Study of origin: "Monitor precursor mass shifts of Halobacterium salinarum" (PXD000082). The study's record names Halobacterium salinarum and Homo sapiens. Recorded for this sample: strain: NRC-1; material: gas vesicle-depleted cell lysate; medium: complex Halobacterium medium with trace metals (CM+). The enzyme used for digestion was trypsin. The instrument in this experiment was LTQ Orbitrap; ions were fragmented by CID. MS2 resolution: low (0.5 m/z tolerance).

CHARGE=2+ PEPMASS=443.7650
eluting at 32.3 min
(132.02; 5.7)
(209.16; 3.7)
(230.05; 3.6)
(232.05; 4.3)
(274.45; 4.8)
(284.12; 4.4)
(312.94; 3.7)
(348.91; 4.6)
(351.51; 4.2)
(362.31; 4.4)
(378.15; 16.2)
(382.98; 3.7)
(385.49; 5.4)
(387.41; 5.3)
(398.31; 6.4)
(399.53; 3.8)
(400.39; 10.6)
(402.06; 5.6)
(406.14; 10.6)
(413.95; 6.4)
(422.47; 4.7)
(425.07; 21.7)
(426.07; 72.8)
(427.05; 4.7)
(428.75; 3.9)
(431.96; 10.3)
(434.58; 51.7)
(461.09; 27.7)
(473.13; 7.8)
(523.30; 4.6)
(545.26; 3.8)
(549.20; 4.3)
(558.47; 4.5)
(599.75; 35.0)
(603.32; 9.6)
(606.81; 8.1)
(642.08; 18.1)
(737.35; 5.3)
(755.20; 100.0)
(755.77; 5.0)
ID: IVAAASEIL (prob. 0.90)
Modified residues: none
Theoretical neutral mass: 885.5171 Da
Precursor error: -1.9 ppm
Share of listed intensity explained: 58%
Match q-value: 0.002
Protein: Aldehyde dehydrogenase (aldY1, Q9HMJ6)
Position in protein: 76-84
Order taken from the database: I1-A3, S6-E7
Explained peaks:
y1: 132.02
b3: 284.12
b5: 426.07
b5 isotope: 427.05
precursor-H2O^2: 434.58
y4: 461.09
y6: 603.32
b7: 642.08
b8-H2O: 737.35
b8: 755.20